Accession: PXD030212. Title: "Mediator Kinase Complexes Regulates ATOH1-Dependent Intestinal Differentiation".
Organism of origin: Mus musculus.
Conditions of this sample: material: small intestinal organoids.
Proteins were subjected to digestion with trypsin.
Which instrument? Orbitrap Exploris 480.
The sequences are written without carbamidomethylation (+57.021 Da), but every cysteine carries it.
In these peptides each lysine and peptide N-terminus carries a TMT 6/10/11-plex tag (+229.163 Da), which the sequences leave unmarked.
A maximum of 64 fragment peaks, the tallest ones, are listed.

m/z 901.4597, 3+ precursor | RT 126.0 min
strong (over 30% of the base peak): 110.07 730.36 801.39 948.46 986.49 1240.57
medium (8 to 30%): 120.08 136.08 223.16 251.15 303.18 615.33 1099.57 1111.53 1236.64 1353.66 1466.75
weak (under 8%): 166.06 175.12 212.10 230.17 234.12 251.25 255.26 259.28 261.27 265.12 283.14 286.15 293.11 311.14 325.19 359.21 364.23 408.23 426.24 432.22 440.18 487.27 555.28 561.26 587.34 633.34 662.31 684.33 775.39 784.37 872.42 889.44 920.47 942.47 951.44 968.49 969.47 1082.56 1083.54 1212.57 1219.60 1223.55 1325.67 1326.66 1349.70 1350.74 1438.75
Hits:
1. EQQN[Deamidated]AFYEILHLPNLTEEQR (confidence 95%)
PTMs: deamidation on N4
Molecular formula: C117[13C]4H185N30[15N]O39
Calculated monoisotopic mass: 2701.3550 Da
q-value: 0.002
Organism: Staphylococcus aureus
Order taken from the database: none
Interpreted peaks:
175.12	y1
303.18	y2
432.22	y3
561.26	y4
662.31	y5
775.39	y6
889.44	y7
986.49	y8
1099.57	y9
1236.64	y10
359.21	b1
487.27	b2
615.33	b3
730.36	b4
801.39	b5
948.46	b6
1111.53	b7
1240.57	b8
1353.66	b9
1466.75	b10
286.15	y2-NH3
872.42	y7-NH3
968.49	y8-H2O
969.47	y8-NH3
1082.56	y9-NH3
1219.60	y10-NH3
784.37	b5-NH3
1223.55	b8-NH3
587.34	a3
920.47	a6
1212.57	a8
1438.75	a10
212.10	internal-PN
223.16	internal-LH-CO
251.15	internal-LH
265.12	internal-YE-CO
283.14	internal-FY-CO
293.11	internal-YE
311.14	internal-FY
325.19	internal-LPN
364.23	internal-ILH
426.24	internal-PNLT
440.18	internal-FYE
555.28	internal-PNLTE
684.33	internal-PNLTEE
110.07	imm(H)
120.08	imm(F)
136.08	imm(Y)
230.17	whole tag